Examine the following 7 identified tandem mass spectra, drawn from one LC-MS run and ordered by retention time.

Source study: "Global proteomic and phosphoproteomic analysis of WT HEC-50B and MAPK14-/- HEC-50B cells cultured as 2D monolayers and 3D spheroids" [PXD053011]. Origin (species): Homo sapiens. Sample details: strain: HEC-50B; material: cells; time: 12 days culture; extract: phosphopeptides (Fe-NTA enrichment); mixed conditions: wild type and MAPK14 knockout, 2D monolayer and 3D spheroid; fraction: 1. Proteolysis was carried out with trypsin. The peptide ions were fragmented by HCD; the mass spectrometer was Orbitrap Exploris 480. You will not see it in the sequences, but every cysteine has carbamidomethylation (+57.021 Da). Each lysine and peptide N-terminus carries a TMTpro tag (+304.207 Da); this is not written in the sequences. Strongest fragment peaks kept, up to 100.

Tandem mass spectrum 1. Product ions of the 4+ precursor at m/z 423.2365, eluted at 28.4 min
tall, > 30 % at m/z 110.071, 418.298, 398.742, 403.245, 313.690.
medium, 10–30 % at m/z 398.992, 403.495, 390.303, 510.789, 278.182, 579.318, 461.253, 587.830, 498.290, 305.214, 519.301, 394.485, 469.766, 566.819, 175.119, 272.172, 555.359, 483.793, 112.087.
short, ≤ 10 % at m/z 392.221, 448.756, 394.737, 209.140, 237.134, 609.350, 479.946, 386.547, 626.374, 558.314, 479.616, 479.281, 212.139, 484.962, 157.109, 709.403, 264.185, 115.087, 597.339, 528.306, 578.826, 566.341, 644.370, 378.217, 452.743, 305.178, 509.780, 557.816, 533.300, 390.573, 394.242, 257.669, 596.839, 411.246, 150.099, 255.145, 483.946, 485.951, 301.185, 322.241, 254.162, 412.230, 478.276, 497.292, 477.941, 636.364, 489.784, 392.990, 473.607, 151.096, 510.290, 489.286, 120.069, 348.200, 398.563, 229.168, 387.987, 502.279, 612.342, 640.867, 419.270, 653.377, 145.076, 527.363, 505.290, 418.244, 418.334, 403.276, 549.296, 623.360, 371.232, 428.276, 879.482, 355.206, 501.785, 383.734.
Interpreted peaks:
mz,ion
175.119,y1 +R
272.172,y2 +P
428.276,y3 +R
626.374,y5 +PT
313.690,y5^2+
418.298,b1 +I
555.359,b2 +H
278.182,b2^2+
371.232,b4^2+ +VS
157.109,y1-H2O
254.162,y2-H2O
255.145,y2-NH3
411.246,y3-NH3
609.350,y5-NH3
305.178,y5-NH3^2+
348.200,y6-H3PO4^2+
469.766,y8-H3PO4^2+
519.301,y9-H3PO4^2+
587.830,y10-H3PO4^2+
483.793,b6-H3PO4^2+
390.303,a1
527.363,a2
398.742,prec-H3PO4^4+
209.140,internal-HV-CO
237.134,internal-HV
355.206,internal-PTR
110.071,imm. H
112.087,imm. R-NH3
305.214,whole tag
398.992,prec-H3PO4^4+ isotope
Best hit: IHVSRS[Phospho]PTRPR (near certain, 98%)
Formula: C63[13C]7H122N23[15N]2O21P | Calculated monoisotopic mass: 1688.9160 Da | Organism: Homo sapiens

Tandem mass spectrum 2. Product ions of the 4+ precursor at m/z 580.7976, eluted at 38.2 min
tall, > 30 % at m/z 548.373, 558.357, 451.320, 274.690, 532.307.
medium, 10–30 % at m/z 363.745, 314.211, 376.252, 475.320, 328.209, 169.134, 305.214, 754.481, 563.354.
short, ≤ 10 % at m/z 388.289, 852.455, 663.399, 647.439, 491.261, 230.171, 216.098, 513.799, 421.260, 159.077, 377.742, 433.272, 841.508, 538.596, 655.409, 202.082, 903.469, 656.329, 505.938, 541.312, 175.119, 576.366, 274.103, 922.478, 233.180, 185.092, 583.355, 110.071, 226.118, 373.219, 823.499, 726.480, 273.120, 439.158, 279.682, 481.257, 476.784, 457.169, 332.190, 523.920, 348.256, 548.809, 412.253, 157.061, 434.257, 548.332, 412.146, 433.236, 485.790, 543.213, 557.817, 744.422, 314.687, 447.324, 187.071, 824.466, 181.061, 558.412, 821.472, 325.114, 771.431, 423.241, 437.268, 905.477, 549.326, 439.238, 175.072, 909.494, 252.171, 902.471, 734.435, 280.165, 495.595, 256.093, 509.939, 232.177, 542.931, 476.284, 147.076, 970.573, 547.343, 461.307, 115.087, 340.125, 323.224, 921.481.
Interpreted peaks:
mz,ion
451.320,y1 +K
548.373,y2 +P
274.690,y2^2+
663.399,y3 +D
734.435,y4 +A
821.472,y5 +S
376.252,b1 +A
475.320,b2 +V
656.329,b3 +T[Phospho]
852.455,b5 +PV
558.357,b3-H3PO4
655.409,b4-H3PO4
754.481,b5-H3PO4
841.508,b6-H3PO4
921.481,b6-H2O
348.256,a1
447.324,a2
147.076,internal-SS-CO
157.061,internal-SS-H2O
159.077,internal-SA
175.072,internal-SS
187.071,internal-AD
202.082,internal-SN
216.098,internal-SQ
256.093,internal-SAD-H2O
273.120,internal-SQG
274.103,internal-SAD
305.214,whole tag
Best hit: AVT[Phospho]PVSQGSNSSSADPK (near certain, 99%)
Formula: C82[13C]14H161N22[15N]4O37P | Calculated monoisotopic mass: 2319.1605 Da | Organism: Homo sapiens

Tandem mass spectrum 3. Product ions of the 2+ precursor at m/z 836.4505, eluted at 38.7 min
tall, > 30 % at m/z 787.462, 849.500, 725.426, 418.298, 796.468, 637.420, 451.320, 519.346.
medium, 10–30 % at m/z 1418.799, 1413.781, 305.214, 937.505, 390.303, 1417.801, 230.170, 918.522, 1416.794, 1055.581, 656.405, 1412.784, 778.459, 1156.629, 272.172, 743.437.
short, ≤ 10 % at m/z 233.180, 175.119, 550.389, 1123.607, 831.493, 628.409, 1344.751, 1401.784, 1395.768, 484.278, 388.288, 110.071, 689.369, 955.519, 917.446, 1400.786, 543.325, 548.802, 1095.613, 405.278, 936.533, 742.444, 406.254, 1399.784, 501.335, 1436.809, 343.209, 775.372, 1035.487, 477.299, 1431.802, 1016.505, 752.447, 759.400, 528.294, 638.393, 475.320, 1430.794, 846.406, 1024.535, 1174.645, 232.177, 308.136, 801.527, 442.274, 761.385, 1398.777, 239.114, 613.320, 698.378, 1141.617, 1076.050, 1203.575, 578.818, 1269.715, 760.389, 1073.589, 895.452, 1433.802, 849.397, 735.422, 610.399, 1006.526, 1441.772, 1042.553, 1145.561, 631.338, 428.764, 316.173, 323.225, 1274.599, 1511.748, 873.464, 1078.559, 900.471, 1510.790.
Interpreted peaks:
mz,ion
451.320,y1 +K
550.389,y2 +V
637.420,y3 +S
752.447,y4 +D
849.500,y5 +P
1016.505,y6 +S[Phospho]
418.298,b1 +I
519.346,b2 +T
656.405,b3 +H
1035.487,b6 +S[Phospho]PD
735.422,y4-NH3
831.493,y5-H2O
918.522,y6-H3PO4
1055.581,y7-H3PO4
528.294,y7-H3PO4^2+
1156.629,y8-H3PO4
578.818,y8-H3PO4^2+
501.335,b2-H2O
638.393,b3-H2O
725.426,b4-H3PO4
937.505,b6-H3PO4
1024.535,b7-H3PO4
1123.607,b8-H3PO4
1203.575,b8-H2O
390.303,a1
628.409,a3
787.462,prec-H3PO4^2+
239.114,internal-TH
110.071,imm. H
305.214,whole tag
Best hit: ITHS[Phospho]PDSVK (near certain, 99%)
Formula: C58[13C]14H121N14[15N]4O24P | Calculated monoisotopic mass: 1670.8890 Da | Organism: Homo sapiens

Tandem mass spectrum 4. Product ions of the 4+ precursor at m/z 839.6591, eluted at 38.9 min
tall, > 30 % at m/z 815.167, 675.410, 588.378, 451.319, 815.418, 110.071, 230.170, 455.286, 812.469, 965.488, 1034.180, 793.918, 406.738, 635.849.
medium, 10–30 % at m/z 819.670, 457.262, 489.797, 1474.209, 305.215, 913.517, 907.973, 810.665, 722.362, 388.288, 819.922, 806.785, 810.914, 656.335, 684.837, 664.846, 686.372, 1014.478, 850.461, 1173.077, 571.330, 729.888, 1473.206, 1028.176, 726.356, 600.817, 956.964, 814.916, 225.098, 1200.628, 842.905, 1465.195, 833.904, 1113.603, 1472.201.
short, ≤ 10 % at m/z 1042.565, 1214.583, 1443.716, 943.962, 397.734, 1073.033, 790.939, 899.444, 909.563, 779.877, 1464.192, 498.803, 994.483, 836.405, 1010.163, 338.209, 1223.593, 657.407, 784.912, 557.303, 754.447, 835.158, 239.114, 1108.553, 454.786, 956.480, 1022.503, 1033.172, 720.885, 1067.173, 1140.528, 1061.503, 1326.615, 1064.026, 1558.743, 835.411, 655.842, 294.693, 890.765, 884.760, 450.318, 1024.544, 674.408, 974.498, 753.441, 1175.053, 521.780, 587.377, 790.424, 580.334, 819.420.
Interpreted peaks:
mz,ion
451.319,y1 +K
588.378,y2 +H
294.693,y2^2+
675.410,y3 +S
338.209,y3^2+
812.469,y4 +H
406.738,y4^2+
913.517,y5 +T
457.262,y5^2+
1042.565,y6 +E
521.780,y6^2+
1113.603,y7 +A
557.303,y7^2+
1200.628,y8 +S
600.817,y8^2+
664.846,y9^2+ +Q
1443.716,y10 +D
722.362,y10^2+
1558.743,y11 +D
779.877,y11^2+
943.962,y14^2+ +SQL
994.483,y15^2+ +T
1140.528,y17^2+ +YE
909.563,b3 +GKD
455.286,b3^2+
684.837,b6^2+ +S[Phospho]YE
842.905,b9^2+ +TSQ
899.444,b10^2+ +L
956.964,b11^2+ +D
1014.478,b12^2+ +D
657.407,y3-H2O
397.734,y4-H2O^2+
1024.544,y6-H2O
655.842,y9-H2O^2+
656.335,y9-NH3^2+
1175.053,y18-H3PO4^2+
489.797,b4-H3PO4^2+
571.330,b5-H3PO4^2+
635.849,b6-H3PO4^2+
686.372,b7-H3PO4^2+
726.356,b7-H2O^2+
729.888,b8-H3PO4^2+
793.918,b9-H3PO4^2+
833.904,b9-H2O^2+
850.461,b10-H3PO4^2+
907.973,b11-H3PO4^2+
965.488,b12-H3PO4^2+
1073.033,b14-H3PO4^2+
1108.553,b15-H3PO4^2+
1173.077,b16-H3PO4^2+
1223.593,b17-H3PO4^2+
815.167,prec-H3PO4^4+
835.158,prec-H2O^4+
835.411,prec-NH3^4+
225.098,internal-HS
239.114,internal-TH
110.071,imm. H
305.215,whole tag
815.418,prec-H3PO4^4+ isotope
Best hit: GKDS[Phospho]YETSQLDDQSAETHSHK (near certain, 99%)
Formula: C120[13C]21H223N32[15N]6O53P | Calculated monoisotopic mass: 3354.6187 Da | Organism: Homo sapiens

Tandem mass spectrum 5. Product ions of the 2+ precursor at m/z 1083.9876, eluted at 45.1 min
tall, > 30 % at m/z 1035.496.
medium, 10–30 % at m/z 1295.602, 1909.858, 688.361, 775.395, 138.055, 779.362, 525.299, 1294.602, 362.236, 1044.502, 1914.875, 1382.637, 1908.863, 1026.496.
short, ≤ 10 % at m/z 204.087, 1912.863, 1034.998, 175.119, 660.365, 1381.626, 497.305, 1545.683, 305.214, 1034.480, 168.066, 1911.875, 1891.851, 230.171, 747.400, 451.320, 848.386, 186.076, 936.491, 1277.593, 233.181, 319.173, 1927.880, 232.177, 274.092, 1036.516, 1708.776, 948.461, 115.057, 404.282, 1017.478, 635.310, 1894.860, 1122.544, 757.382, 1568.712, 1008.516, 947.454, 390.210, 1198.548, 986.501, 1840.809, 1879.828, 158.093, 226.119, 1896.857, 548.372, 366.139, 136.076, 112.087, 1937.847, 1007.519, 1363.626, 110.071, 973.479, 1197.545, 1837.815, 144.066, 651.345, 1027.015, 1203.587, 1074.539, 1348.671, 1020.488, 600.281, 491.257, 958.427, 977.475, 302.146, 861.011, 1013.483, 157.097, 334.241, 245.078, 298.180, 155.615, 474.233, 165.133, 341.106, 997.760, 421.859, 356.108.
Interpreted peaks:
mz,ion
175.119,y1 +R
319.173,y3 +GS
390.210,y4 +A
491.257,y5 +T
635.310,y7 +GS
779.362,y9 +GS
362.236,b1 +G
525.299,b2 +Y
688.361,b3 +Y
775.395,b4 +S
1122.544,b7 +PYS
158.093,y1-NH3
302.146,y3-NH3
474.233,y5-NH3
848.386,y10-H3PO4
947.454,y11-H3PO4
1034.480,y12-H3PO4
1197.545,y13-H3PO4
1294.602,y14-H3PO4
1381.626,y15-H3PO4
757.382,b4-H2O
334.241,a1
497.305,a2
660.365,a3
747.400,a4
1034.998,prec-H3PO4^2+
112.087,imm. R-NH3
136.076,imm. Y
305.214,whole tag
1198.548,y13-H3PO4 isotope
1382.637,y15-H3PO4 isotope
Best hit: GYYSPYSVS[Phospho]GSGSTAGSR (very likely, 95%)
Formula: C84[13C]7H137N22[15N]2O35P | Calculated monoisotopic mass: 2165.9591 Da | Organism: Homo sapiens

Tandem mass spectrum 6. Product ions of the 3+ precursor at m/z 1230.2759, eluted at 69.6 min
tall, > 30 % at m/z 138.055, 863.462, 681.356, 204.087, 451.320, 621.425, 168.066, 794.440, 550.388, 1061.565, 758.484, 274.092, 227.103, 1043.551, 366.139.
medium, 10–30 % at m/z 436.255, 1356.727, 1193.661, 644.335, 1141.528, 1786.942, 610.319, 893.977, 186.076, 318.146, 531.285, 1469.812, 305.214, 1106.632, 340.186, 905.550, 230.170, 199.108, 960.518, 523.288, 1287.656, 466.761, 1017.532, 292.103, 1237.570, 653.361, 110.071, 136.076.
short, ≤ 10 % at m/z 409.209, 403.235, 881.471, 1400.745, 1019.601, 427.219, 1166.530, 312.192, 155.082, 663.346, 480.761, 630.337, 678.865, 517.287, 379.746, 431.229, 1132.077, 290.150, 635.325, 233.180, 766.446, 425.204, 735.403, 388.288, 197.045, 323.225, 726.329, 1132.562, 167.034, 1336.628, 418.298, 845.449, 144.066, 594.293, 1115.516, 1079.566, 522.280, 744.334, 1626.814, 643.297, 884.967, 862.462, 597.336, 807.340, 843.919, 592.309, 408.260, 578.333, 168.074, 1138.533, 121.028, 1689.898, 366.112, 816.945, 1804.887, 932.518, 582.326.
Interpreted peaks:
mz,ion
451.320,y1 +K
550.388,y2 +V
621.425,y3 +A
758.484,y4 +H
379.746,y4^2+
905.550,y5 +F
1019.601,y6 +N
1106.632,y7 +S
1193.661,y8 +S
597.336,y8^2+
1356.727,y9 +Y
678.865,y9^2+
1469.812,y10 +I
735.403,y10^2+
816.945,y11^2+ +Y
1689.898,y12 +G
845.449,y12^2+
1786.942,y13 +P
893.977,y13^2+
436.255,b1 +M
523.288,b2 +S
610.319,b3 +S
681.356,b4 +A
794.440,b5 +I
884.967,y13-H2O^2+
592.309,b3-H2O
663.346,b4-H2O
863.462,b6-H3PO4
960.518,b7-H3PO4
1061.565,b8-H3PO4
1141.528,b8-H2O
1287.656,b10-H3PO4
1400.745,b11-H3PO4
1804.887,b15-H3PO4
408.260,a1
582.326,a3
653.361,a4
766.446,a5
155.082,internal-PG
199.108,internal-PT
227.103,internal-PE
318.146,internal-PGY
340.186,internal-PEI
425.204,internal-PTPE
427.219,internal-PEIS
431.229,internal-PGYI
594.293,internal-PGYIY
643.297,internal-PEISSE
110.071,imm. H
136.076,imm. Y
305.214,whole tag
Best hit: MSSAIS[Phospho]PTPEISSETPGYIYSSNFHAVK (very likely, 90%) or MSSAISPT[Phospho]PEISSETPGYIYSSNFHAVK (long shot, 10%)
Too few site-determining ions to place the modification firmly.
Formula: C149[13C]14H253N34[15N]4O54PS | Calculated monoisotopic mass: 3687.8029 Da | Organism: Homo sapiens

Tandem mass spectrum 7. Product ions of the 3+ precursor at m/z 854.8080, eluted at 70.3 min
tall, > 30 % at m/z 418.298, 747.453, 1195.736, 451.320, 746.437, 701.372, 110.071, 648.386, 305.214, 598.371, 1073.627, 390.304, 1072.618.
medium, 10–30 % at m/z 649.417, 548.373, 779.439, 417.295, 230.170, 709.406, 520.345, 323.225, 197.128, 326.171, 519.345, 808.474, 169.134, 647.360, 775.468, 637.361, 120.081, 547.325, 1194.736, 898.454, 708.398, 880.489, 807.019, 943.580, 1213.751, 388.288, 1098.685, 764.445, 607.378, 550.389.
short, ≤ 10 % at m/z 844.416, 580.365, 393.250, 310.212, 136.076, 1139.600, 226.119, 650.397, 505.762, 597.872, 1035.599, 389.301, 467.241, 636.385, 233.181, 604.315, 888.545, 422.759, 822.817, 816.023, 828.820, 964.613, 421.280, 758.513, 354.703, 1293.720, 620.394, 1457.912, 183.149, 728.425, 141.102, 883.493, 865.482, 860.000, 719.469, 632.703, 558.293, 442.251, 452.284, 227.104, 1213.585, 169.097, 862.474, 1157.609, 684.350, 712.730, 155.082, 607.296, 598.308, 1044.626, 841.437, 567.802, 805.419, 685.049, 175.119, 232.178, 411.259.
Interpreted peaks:
mz,ion
451.320,y1 +K
844.416,y4 +PES[Phospho]
418.298,b1 +L
519.345,b2 +T
648.386,b3 +E
747.453,b4 +V
943.580,b6 +PV
1072.618,b7 +E
860.000,b13^2+
520.345,y2-H3PO4
746.437,y4-H3PO4
883.493,y5-H3PO4
442.251,y5-H3PO4^2+
390.304,a1
620.394,a3
1044.626,a7
310.212,internal-PVL
326.171,internal-EVP
411.259,internal-PVLT
110.071,imm. H
305.214,whole tag
1073.627,b7 isotope
Best hit: LTEVPVEPVLTVHPES[Phospho]K (near certain, 99%)
Formula: C101[13C]14H191N22[15N]4O36P | Calculated monoisotopic mass: 2561.4003 Da | Organism: Homo sapiens